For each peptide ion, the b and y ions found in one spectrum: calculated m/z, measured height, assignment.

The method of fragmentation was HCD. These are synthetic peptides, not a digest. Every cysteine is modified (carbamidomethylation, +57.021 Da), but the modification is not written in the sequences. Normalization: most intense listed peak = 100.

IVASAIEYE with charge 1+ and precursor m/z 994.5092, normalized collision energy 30
148.060 / 15 (y1)
213.160 / 58 (b2)
284.197 / 34 (b3)
311.124 / 37 (y2)
371.229 / 24 (b4)
442.266 / 100 (b5)
555.350 / 14 (b6)
684.393 / 13 (b7)

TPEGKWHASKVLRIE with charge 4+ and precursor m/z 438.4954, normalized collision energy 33
148.060 / 17 (y1)
199.108 / 38 (b2)
253.169 / 5 (y6^3)
261.145 / 6 (y2)
265.668 / 2 (y4^2)
315.203 / 8 (y5^2)
328.150 / 2 (b3)
351.545 / 5 (y9^3)
379.250 / 4 (y6^2)
417.246 / 27 (y3)
422.766 / 8 (y7^2)
454.225 / 4 (b8^2)
456.270 / 2 (y11^3)
458.285 / 16 (y8^2)
475.277 / 23 (y12^3)
497.612 / 2 (b13^3)
518.291 / 19 (y13^3)
526.814 / 29 (y9^2)
530.330 / 100 (y4)
550.642 / 47 (y14^3)
561.788 / 2 (b10^2)
619.854 / 22 (y10^2)
629.398 / 47 (y5)
683.901 / 3 (y11^2)
712.412 / 28 (y12^2)
757.493 / 9 (y6)
776.933 / 22 (y13^2)
844.525 / 23 (y7)
915.562 / 17 (y8)
1052.621 / 4 (y9)
1238.700 / 2 (y10)

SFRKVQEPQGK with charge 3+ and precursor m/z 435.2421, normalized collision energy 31
147.113 / 19 (y1)
204.134 / 44 (y2)
215.126 / 14 (y4^2)
309.690 / 25 (b5^2)
332.193 / 13 (y3)
373.719 / 9 (b6^2)
391.209 / 29 (b3)
429.246 / 100 (y4)
438.240 / 26 (b7^2)
486.767 / 31 (b8^2)
519.304 / 41 (b4)
535.309 / 15 (y9^2)
558.288 / 11 (y5)
579.307 / 10 (b10^2)
608.844 / 12 (y10^2)
618.372 / 20 (b5)
746.431 / 13 (b6)
875.473 / 50 (b7)

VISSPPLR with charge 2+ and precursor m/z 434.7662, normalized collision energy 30
175.119 / 4 (y1)
213.160 / 13 (b2)
241.658 / 4 (y4^2)
300.192 / 1 (b3)
385.256 / 2 (y3)
482.309 / 15 (y4)
569.341 / 9 (y5)
656.373 / 100 (y6)
769.457 / 6 (y7)

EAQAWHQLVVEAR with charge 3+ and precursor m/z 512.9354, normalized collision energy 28
175.119 / 8 (y1)
201.087 / 5 (b2)
237.637 / 14 (y4^2)
246.156 / 41 (y2)
375.199 / 28 (y3)
474.267 / 100 (y4)
476.272 / 74 (y8^2)
569.312 / 63 (y9^2)
573.336 / 60 (y5)
604.830 / 86 (y10^2)
668.860 / 26 (y11^2)
686.420 / 30 (y6)
704.378 / 16 (y12^2)
814.478 / 42 (y7)
951.537 / 8 (y8)

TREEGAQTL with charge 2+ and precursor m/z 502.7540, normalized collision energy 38
132.102 / 39 (y1)
233.150 / 45 (y2)
258.156 / 7 (b2)
287.135 / 3 (b5^2)
322.654 / 5 (b6^2)
387.199 / 6 (b3)
437.207 / 2 (b8^2)
516.241 / 23 (b4)
573.263 / 55 (b5)
644.300 / 100 (b6)
772.358 / 72 (b7)
873.406 / 7 (b8)

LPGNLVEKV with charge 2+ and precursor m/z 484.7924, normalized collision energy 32
118.086 / 10 (y1)
211.144 / 52 (b2)
246.181 / 23 (y2)
268.166 / 15 (b3)
375.224 / 12 (y3)
382.208 / 26 (b4)
428.250 / 100 (y8^2)
474.292 / 11 (y4)
495.293 / 4 (b5)
587.376 / 5 (y5)
701.419 / 6 (y6)
723.404 / 3 (b7)
758.441 / 31 (y7)
851.499 / 4 (b8)
855.493 / 31 (y8)

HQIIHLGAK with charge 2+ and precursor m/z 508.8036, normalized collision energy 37
147.113 / 100 (y1)
218.150 / 30 (y2)
266.125 / 60 (b2)
275.171 / 41 (y3)
315.180 / 32 (b5^2)
379.209 / 35 (b3)
388.255 / 35 (y4)
400.232 / 13 (b7^2)
492.293 / 53 (b4)
525.314 / 30 (y5)
629.352 / 13 (b5)
638.398 / 30 (y6)
751.482 / 38 (y7)

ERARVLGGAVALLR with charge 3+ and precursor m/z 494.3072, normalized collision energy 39
175.119 / 88 (y1)
257.148 / 24 (b4^2)
286.151 / 5 (b2)
286.200 / 2 (y5^2)
288.203 / 21 (y2)
306.682 / 3 (b5^2)
357.188 / 1 (b3)
363.224 / 2 (b6^2)
391.735 / 3 (b7^2)
401.287 / 23 (y3)
420.246 / 3 (b8^2)
455.764 / 19 (b9^2)
472.324 / 81 (y4)
505.299 / 46 (b10^2)
513.289 / 1 (b4)
540.817 / 100 (b11^2)
562.867 / 2 (y11^2)
571.393 / 28 (y5)
597.359 / 38 (b12^2)
598.385 / 23 (y12^2)
642.430 / 7 (y6)
653.901 / 7 (b13^2)
699.451 / 12 (y7)
756.473 / 39 (y8)
869.557 / 9 (y9)
910.522 / 2 (b9)
968.625 / 4 (y10)
1080.627 / 3 (b11)

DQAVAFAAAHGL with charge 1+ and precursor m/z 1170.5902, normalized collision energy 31
244.093 / 19 (b2)
315.130 / 41 (b3)
326.182 / 100 (y3)
397.219 / 29 (y4)
414.198 / 19 (b4)
468.257 / 36 (y5)
485.235 / 28 (b5)
539.294 / 30 (y6)
632.304 / 18 (b6)
686.362 / 22 (y7)
703.341 / 27 (b7)
757.399 / 26 (y8)
774.378 / 37 (b8)
845.415 / 16 (b9)
982.474 / 28 (b10)
1039.496 / 15 (b11)
1055.563 / 6 (y11)

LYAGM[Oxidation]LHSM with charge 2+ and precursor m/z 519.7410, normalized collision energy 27
150.058 / 12 (y1)
237.090 / 10 (y2)
277.155 / 31 (b2)
346.149 / 2 (y6^2)
348.192 / 5 (b3)
445.215 / 4 (b8^2)
634.269 / 3 (y5)
691.290 / 28 (y6)
762.327 / 100 (y7)
802.392 / 6 (b7)
889.424 / 7 (b8)
925.391 / 25 (y8)

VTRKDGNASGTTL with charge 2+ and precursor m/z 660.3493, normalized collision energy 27
201.123 / 7 (b2)
233.150 / 51 (y2)
334.197 / 6 (y3)
357.224 / 6 (b3)
465.244 / 11 (b9^2)
478.251 / 10 (y5)
485.319 / 9 (b4)
493.754 / 8 (b10^2)
544.278 / 77 (b11^2)
549.288 / 6 (y6)
594.802 / 100 (b12^2)
600.346 / 16 (b5)
610.815 / 5 (y12^2)
720.352 / 5 (y8)
771.411 / 13 (b7)
842.448 / 34 (b8)
929.480 / 15 (b9)
986.501 / 20 (b10)
1087.549 / 27 (b11)

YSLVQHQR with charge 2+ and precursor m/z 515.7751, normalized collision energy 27
175.119 / 10 (y1)
251.103 / 31 (b2)
284.651 / 4 (y4^2)
303.178 / 17 (y2)
334.185 / 19 (y5^2)
364.187 / 23 (b3)
390.727 / 64 (y6^2)
434.243 / 74 (y7^2)
440.236 / 52 (y3)
463.255 / 9 (b4)
568.295 / 100 (y4)
591.314 / 2 (b5)
667.363 / 73 (y5)
728.373 / 4 (b6)
780.448 / 42 (y6)
856.431 / 4 (b7)
867.480 / 24 (y7)

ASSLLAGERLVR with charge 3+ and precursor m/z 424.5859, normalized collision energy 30
159.076 / 12 (b2)
175.119 / 9 (y1)
272.190 / 2 (y4^2)
274.187 / 1 (y2)
365.222 / 7 (y6^2)
387.271 / 2 (y3)
400.741 / 34 (y7^2)
457.283 / 76 (y8^2)
513.825 / 31 (y9^2)
557.341 / 100 (y10^2)
600.857 / 45 (y11^2)